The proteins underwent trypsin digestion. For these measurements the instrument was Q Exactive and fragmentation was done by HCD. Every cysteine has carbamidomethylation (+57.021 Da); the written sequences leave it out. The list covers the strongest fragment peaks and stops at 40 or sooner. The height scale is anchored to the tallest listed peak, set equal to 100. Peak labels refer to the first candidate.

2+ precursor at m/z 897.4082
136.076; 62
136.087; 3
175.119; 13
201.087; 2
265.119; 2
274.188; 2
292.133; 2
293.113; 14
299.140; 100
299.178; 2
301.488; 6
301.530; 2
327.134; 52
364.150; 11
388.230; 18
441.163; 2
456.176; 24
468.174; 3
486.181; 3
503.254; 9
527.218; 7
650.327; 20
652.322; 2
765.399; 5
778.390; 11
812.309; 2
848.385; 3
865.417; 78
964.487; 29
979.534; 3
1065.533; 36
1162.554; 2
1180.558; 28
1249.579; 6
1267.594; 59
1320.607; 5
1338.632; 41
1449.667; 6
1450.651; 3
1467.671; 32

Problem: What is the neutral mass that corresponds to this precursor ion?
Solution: It comes to 1792.802 Da, via (m/z − 1.00728) × 2.

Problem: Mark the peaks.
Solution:
* 175.119 = y(1) +R
* 274.188 = y(2) +V
* 388.230 = y(3) +N
* 503.254 = y(4) +D
* 650.327 = y(5) +F
* 778.390 = y(6) +Q
* 865.417 = y(7) +S
* 964.487 = y(8) +V
* 1065.533 = y(9) +T
* 1180.558 = y(10) +D
* 1267.594 = y(11) +S
* 1338.632 = y(12) +A
* 1467.671 = y(13) +E
* 327.134 = b(2) +YY
* 456.176 = b(3) +E
* 527.218 = b(4) +A
* 848.385 = y(7)-NH3
* 1162.554 = y(10)-H2O
* 1249.579 = y(11)-H2O
* 1320.607 = y(12)-H2O
* 1449.667 = y(13)-H2O
* 1450.651 = y(13)-NH3
* 812.309 = b(7)-H2O
* 299.140 = a(2)
* 201.087 = internal-EA
* 265.119 = internal-YE-CO
* 293.113 = internal-YE
* 364.150 = internal-YEA
* 136.076 = Y immonium

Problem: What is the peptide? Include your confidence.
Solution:
  YYEASDTVSQFDNVR, fairly high

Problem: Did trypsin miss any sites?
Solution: Zero missed sites.

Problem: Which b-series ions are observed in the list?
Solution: b2, b3 and b4.